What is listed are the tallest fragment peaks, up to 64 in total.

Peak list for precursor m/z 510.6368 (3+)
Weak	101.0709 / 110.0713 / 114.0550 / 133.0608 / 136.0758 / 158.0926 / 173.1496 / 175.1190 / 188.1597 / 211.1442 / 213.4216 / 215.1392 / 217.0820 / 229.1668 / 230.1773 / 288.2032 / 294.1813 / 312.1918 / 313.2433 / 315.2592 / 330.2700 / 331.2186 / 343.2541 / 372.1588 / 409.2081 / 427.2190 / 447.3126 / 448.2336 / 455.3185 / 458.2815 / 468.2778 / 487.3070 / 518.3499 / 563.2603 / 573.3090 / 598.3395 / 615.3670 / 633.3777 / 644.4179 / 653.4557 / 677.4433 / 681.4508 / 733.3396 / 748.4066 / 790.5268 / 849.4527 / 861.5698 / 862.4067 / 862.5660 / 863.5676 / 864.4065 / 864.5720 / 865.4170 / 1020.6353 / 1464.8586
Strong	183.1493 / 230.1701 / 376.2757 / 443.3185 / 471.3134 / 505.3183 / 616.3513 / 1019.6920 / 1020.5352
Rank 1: (+42.01)-AK(+229.16)PLTDQEK(+229.16)
How sure: 0.99
Modifications: acetylation on the N-terminus, a TMT 6/10/11-plex tag on K2 and a TMT 6/10/11-plex tag on K9; Formula: C62[13C]8H118N14[15N]2O21; Monoisotopic mass: 1528.8867 Da; Error: +1.3 ppm; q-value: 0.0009; Stretches of unproven order: P3-L4
Assignments: {"Q immonium": 101.0709, "b1+": 114.0550, "whole tag": 230.1701, "internal PLT-H2O": 294.1813, "internal PLT": 312.1918, "y1+": 376.2757, "internal PLTD": 427.2190, "a2+": 443.3185, "b2+": 471.3134, "y2-H2O+": 487.3070, "y2+": 505.3183, "y3-H2O+": 615.3670, "y3-NH3+": 616.3513, "y3+": 633.3777, "a4+": 653.4557, "b4+": 681.4508, "y4+": 748.4066, "y5+": 849.4527}

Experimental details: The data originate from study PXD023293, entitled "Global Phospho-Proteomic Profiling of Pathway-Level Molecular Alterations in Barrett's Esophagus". Organism: Homo sapiens. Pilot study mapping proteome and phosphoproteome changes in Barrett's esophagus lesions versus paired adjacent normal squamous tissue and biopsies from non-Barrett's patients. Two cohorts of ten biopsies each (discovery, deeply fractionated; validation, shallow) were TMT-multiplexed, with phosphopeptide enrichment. Recorded for this sample: material: esophageal biopsy; multiplexed: Barrett's esophagus, paired adjacent normal and non-Barrett's control biopsies. Proteins were digested with trypsin. The mass spectrometer was Q Exactive HF-X. The peak lists were processed by MaxQuant, which moves fragments of known charge to their 1+ m/z.